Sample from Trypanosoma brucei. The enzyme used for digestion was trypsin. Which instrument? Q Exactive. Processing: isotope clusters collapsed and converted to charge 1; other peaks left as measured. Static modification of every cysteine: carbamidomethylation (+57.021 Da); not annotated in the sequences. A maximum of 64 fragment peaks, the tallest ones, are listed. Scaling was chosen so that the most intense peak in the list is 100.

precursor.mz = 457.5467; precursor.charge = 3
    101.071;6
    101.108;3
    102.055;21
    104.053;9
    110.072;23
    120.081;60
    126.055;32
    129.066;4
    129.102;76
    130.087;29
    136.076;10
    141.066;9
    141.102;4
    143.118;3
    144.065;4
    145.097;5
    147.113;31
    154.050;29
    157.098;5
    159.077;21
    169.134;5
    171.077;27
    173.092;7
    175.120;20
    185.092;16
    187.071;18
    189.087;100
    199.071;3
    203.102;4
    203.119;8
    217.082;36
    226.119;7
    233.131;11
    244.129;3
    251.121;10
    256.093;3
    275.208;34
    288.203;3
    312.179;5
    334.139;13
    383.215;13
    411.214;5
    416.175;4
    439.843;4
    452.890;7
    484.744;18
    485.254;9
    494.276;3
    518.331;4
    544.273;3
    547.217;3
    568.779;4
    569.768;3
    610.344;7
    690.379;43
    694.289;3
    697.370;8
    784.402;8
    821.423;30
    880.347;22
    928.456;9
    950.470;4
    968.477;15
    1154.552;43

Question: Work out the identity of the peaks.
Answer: 147.113 y_1 +K, 275.208 y_2 +K, 518.331 y_4 +KD, 690.379 y_6 +GD, 821.423 y_7 +M, 411.214 y_7++, 484.744 y_8++ +F, 1154.552 y_10 +GE, 217.082 b_2 +SE, 129.102 y_1-H2O, 130.087 y_1-NH3, 950.470 y_8-H2O, 568.779 y_10-H2O++, 199.071 b_2-H2O, 256.093 b_3-H2O, 189.087 a_2, 159.077 internal-EG-CO, 187.071 internal-EG, 244.129 internal-DK, 334.139 internal-GEF, 416.175 internal-GDKD, 101.108 imm K, 102.055 imm E, 104.053 imm M, 120.081 imm F

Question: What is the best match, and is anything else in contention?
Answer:
#1 SEGEFMGDKDKK, probability 99%

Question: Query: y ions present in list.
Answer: y1, y2, y4, y6, y7, y8 and y10.

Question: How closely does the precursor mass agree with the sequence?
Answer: The m/z should be 457.5467 in theory, so the error is -0.1 ppm.

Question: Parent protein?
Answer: 60S ribosomal protein L6, putative (Tb10.26.0560, Q389K1), residues 114 to 125.

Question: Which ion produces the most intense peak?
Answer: m/z 189.087 is labelled a_2, which refers to the first 2 residues (SE), charge 1+, minus CO.